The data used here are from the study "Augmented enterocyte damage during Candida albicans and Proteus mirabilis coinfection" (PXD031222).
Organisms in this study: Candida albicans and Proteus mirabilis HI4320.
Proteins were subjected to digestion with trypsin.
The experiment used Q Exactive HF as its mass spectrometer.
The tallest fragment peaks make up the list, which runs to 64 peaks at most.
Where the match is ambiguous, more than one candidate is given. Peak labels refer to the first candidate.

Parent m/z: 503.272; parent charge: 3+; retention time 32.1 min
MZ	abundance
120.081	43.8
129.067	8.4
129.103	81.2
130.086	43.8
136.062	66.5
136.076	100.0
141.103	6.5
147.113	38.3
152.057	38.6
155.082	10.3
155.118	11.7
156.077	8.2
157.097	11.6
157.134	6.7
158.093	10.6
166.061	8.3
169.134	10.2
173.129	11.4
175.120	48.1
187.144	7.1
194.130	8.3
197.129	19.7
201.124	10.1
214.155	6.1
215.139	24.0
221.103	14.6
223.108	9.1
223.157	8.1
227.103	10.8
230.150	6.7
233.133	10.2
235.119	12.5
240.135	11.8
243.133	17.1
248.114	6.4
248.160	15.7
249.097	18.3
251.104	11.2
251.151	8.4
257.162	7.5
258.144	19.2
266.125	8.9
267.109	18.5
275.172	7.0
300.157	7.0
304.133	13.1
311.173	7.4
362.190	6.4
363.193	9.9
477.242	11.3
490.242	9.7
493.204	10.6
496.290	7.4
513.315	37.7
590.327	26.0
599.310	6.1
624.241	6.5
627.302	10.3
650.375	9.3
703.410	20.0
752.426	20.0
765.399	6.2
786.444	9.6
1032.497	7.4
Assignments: 147.113 [y1]; 275.172 [y2]; 230.150 [y4²⁺]; 129.103 [y1-H2O]; 130.086 [y1-NH3]; 257.162 [y2-H2O]; 258.144 [y2-NH3]; 490.242 [b4-NH3]; 627.302 [b5-NH3]; 1032.497 [b8-NH3]; 214.155 [a2]; 136.076 [immonium Y]
Sequence: QLHQHYLELAQK [0.80]; else QHLQHYLELAQK [0.05]
The peaks leave doubt about the order of one residue pair.
Observed mass: 1506.794 Da